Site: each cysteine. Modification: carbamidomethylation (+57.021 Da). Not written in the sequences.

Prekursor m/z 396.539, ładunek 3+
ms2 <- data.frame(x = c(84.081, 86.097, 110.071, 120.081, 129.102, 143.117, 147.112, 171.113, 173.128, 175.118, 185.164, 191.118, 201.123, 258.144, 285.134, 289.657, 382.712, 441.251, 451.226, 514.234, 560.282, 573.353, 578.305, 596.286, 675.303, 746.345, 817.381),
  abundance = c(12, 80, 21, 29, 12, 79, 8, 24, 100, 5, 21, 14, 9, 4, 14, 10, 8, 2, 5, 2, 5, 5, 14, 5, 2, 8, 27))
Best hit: SLGIAADFHEK [99%]
Modifications: none; Molecular formula: C53H82N14O17; Calculated mass: 1186.5982 Da; Explained intensity: 83%; Bonds covered: 7 of 10; From protein: Lon protease (lon-II, Q88KI8); Order not shown by the fragments: S1-L2, F8-E10
Peak annotations: 84.081 [imm K-NH3], 86.097 [imm L/I], 110.071 [imm H], 120.081 [imm F], 129.102 [y1-H2O], 143.117 [internal LG-CO], 147.112 [y1], 171.113 [internal LG], 173.128 [a2], 201.123 [b2], 258.144 [b3], 285.134 [internal FH], 560.282 [y4], 675.303 [y5], 746.345 [y6], 817.381 [y7]

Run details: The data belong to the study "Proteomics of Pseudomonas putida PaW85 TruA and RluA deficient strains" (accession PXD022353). The sample was prepared from Pseudomonas putida KT2440. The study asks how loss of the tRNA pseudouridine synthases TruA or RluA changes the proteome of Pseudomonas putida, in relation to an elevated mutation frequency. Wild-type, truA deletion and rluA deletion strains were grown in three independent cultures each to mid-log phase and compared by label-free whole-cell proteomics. Sample conditions: strain: PaW85 (KT2440 isogenic); material: whole cells; genotype: rluA deletion; medium: M9 glucose + casamino acids; time: mid-log phase. The peptides result from digestion with trypsin. Acquired on LTQ Orbitrap XL.